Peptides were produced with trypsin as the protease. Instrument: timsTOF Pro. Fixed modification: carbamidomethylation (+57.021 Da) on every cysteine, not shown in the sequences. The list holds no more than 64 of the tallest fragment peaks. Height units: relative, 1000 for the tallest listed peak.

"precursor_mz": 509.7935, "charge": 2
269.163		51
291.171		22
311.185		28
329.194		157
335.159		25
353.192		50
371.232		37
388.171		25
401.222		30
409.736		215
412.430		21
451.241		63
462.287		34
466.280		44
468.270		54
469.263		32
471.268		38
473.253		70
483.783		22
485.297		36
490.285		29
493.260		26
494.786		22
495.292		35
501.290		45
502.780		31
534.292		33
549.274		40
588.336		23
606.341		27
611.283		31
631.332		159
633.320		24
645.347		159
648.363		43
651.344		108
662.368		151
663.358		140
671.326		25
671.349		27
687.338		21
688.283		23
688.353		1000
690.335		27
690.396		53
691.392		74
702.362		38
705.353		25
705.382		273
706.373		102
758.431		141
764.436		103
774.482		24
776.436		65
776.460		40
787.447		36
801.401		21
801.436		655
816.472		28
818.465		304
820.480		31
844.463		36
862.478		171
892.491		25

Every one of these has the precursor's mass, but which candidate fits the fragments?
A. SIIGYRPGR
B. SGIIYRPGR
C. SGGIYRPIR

SIIGYRPGR (A).

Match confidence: firm
Annotation:
m/z 688.353: y6-17
m/z 801.436: y7-17
m/z 818.465: y7
m/z 705.382: y6
m/z 409.736: y7^2
m/z 631.332: y5-17
m/z 329.194: y3
m/z 468.270: y4-17
m/z 690.396: b6
m/z 353.192: y6^2
m/z 466.280: y8^2
m/z 648.363: y5
m/z 371.232: b4
m/z 844.463: b8
m/z 485.297: y4
m/z 787.447: b7
m/z 534.292: b5
m/z 401.222: y7-17^2
m/z 311.185: y3-18
m/z 816.472: a8